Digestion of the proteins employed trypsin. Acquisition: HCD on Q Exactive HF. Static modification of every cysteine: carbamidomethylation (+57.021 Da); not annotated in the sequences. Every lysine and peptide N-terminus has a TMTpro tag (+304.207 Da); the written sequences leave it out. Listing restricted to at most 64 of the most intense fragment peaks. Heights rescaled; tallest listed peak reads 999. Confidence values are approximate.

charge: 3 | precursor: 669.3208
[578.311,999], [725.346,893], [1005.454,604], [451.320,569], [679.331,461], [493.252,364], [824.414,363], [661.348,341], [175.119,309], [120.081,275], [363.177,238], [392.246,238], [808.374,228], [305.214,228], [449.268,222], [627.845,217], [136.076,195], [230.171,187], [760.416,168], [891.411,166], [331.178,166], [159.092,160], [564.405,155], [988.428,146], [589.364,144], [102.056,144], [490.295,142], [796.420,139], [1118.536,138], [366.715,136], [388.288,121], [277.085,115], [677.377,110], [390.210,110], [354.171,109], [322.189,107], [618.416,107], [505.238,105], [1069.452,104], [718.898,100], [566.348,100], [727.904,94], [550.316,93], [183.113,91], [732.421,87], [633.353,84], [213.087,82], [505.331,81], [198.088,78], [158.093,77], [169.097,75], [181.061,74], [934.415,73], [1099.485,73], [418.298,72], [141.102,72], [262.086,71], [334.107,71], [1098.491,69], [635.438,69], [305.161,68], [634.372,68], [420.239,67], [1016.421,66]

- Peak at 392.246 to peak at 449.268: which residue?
  The observed gap, 57.022, agrees with the residue mass of glycine (G), 57.021.

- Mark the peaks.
  y1 +R 175.12
y2 +F 322.19
y4 +GN 493.25
y5 +W 679.33
y6 +E 808.37
y8 +NM(+15.99) 1069.45
b1 +S 392.25
b2 +G 449.27
b3 +E 578.31
b4 +M(+15.99) 725.35
b5 +V 824.41
y1-NH3 158.09
y2-NH3 305.16
y7-CH4SO 891.41
y8-CH4SO 1005.45
y9-CH4SO 1118.54
b4-CH4SO 661.35
b5-CH4SO 760.42
a3 550.32
a5 796.42
int. NM(+15.99) 262.09
int. EM(+15.99) 277.09
int. GEM(+15.99) 334.11
imm. E 102.06
imm. F 120.08
imm. W 159.09
intact tag 305.21

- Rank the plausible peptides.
  1. SGEM(+15.99)VINM(+15.99)EWGNFR - 0.99

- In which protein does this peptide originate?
  Hexokinase-1 (HXK1, Q42525), residues 276 to 289 (not unique: other genes encoding it, 3).

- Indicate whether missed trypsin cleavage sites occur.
  Zero.